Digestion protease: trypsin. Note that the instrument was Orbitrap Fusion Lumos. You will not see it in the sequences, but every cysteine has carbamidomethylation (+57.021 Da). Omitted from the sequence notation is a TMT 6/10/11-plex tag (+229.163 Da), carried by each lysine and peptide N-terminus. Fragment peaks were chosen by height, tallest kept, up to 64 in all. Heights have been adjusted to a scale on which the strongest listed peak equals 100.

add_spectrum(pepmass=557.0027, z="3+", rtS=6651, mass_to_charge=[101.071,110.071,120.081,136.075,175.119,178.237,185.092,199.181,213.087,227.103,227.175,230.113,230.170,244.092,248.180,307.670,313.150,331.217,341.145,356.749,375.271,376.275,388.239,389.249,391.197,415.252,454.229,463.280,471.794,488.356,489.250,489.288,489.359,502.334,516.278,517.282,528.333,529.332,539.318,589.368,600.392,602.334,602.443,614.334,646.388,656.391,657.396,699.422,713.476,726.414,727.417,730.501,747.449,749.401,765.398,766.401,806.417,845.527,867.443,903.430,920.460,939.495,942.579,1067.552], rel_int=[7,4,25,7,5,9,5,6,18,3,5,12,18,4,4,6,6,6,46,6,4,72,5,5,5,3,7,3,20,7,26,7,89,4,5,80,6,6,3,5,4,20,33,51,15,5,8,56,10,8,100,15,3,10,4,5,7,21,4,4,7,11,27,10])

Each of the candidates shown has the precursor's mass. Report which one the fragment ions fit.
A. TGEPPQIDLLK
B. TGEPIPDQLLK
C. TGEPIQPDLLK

Answer: B

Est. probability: 99%
Interpreted peaks:
101.071: imm(Q)
185.092: int PD-28
199.181: int LL-28
213.087: int PD
227.103: int EP
227.175: int LL
230.170: whole tag
244.092: int DQ
331.217: b1
341.145: int PDQ
376.275: y1
388.239: b2
454.229: int IPDQ
463.280: y6-17^2+
471.794: y6^2+
489.288: a3
489.359: y2
517.282: b3
528.333: y7^2+
602.443: y3
614.334: b4
699.422: a5
713.476: y4-17
727.417: b5
730.501: y4
845.527: y5
939.495: b7
942.579: y6
1067.552: b8